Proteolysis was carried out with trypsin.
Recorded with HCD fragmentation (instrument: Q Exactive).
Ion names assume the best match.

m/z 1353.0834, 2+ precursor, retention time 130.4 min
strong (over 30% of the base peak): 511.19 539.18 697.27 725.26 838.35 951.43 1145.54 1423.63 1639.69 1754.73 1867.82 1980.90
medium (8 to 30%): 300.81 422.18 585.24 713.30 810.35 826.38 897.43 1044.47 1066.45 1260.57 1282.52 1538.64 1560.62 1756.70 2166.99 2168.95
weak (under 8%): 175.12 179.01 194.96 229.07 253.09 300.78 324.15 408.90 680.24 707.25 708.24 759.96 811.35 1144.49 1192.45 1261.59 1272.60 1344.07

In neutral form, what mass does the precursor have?
2704.152 Da, from (m/z − 1.00728) × 2.

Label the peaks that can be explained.
y(1) (175.12); y(3) (422.18); y(4) (585.24); y(5) (713.30); y(6) (826.38); y(7) (897.43); y(8) (1044.47); y(9) (1145.54); y(10) (1260.57); y(11) (1423.63); y(12) (1538.64); y(13) (1639.69); y(14) (1754.73); y(15) (1867.82); y(16) (1980.90); y(17) (2166.99); b(5) (539.18); b(6) (725.26); b(7) (838.35); b(8) (951.43); b(9) (1066.45); b(11) (1282.52); b(13) (1560.62); y(13)-H2O^2 (811.35); b(6)-H2O (707.25); b(6)-NH3 (708.24); a(5) (511.19); a(6) (697.27); a(7) (810.35); precursor-H2O^2 (1344.07); internal DH (253.09); internal HW (324.15)

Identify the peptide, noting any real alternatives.
GNDDHWIIDTDYDTFALQYSC(+57.02)R
Probability: 99%